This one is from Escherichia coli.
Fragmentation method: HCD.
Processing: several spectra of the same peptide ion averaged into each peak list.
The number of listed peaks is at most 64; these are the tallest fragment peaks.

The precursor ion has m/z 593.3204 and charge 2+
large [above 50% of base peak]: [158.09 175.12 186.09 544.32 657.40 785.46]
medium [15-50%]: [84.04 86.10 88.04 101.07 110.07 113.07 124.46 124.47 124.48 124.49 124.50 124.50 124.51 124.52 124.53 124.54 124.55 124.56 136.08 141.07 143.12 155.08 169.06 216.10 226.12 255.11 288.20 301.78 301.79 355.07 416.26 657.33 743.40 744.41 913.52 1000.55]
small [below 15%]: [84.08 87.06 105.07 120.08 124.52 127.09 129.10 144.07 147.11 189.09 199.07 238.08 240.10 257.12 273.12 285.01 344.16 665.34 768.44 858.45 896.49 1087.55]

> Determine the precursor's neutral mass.
Evaluating 2 × (m/z − 1.00728) gives 1184.626 Da.

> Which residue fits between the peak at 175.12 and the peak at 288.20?
The gap comes to 113.08. The residue that fits is leucine or isoleucine (L/I), residue mass 113.08.

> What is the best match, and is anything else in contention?
NASQQLQQIR
Probability: 99%

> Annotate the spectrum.
mz,ion
158.09,a2
186.09,b2
175.12,y1
785.46,y6
657.40,y5
544.32,y4
1000.55,y8
416.26,y3
913.52,y7
216.10,internal-SQ
101.07,imm Q
288.20,y2
255.11,b3-H2O
84.04,imm Q-NH3
86.10,imm L/I
169.06,b2-NH3
896.49,y7-NH3
87.06,a1
344.16,internal-SQQ
768.44,y6-NH3
273.12,b3
257.12,internal-QQ

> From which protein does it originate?
Mechanosensitive channel MscK (mscK, P77338), residues 174 to 183.

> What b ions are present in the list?
b2 and b3.